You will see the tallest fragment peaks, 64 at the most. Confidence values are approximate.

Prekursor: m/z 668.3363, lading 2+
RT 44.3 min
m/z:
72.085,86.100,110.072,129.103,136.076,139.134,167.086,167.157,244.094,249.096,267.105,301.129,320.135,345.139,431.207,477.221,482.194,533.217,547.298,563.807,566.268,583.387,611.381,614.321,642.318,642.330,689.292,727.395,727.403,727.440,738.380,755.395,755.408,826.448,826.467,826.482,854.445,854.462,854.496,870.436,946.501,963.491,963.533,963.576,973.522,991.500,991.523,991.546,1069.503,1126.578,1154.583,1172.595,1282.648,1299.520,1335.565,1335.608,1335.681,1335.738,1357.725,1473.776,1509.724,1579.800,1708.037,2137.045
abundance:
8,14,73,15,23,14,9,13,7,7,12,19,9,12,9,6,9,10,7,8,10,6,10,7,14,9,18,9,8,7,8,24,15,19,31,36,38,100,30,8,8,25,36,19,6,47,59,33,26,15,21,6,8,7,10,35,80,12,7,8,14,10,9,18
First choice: NELRELVHYY, probability 0.99
Modifications: none | Formula: C61H90N16O18 | Precursor mass error: -2.9 ppm | Explained intensity: 36% | Bonds covered: 6 of 9 | Protein match: Pericentriolar material 1 protein (PCM1, Q15154) | Protein's organism: Homo sapiens | Order taken from the database: N1-E2, L3-E5
Identified fragments: 345.139 y2 | 482.194 y3 | 244.094 b2 | 642.318 b5 | 755.408 b6 | 854.462 b7 | 991.523 b8 | 1154.583 b9 | 738.380 b6-NH3 | 973.522 b8-H2O | 614.321 a5 | 727.403 a6 | 826.467 a7 | 963.533 a8 | 110.072 immonium H | 136.076 immonium Y

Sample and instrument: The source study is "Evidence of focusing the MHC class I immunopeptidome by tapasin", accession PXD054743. This one is from Homo sapiens. The study asks whether the peptide-editing chaperone tapasin focuses the MHC class I peptide repertoire toward high-affinity ligands. MHC class I peptides were eluted from 721.220 cells engineered to express tapasin and one of three closely related allomorphs: HLA-B*44:02 (tapasin dependent), HLA-B*44:05 (tapasin independent) or HLA-B*44:05 W147A (tapasin dependent). The peptides of each line were fractionated into pools and analysed by mass spectrometry. Sample conditions: strain: LCL 721.220; material: B-lymphoblast cell line; genotype: HLA-B*44:02 with tapasin; extract: MHC class I immunoaffinity purified peptides, acid eluted; fraction: 2. No digest: the peptides were measured without adding a protease. MS used: TripleTOF 5600.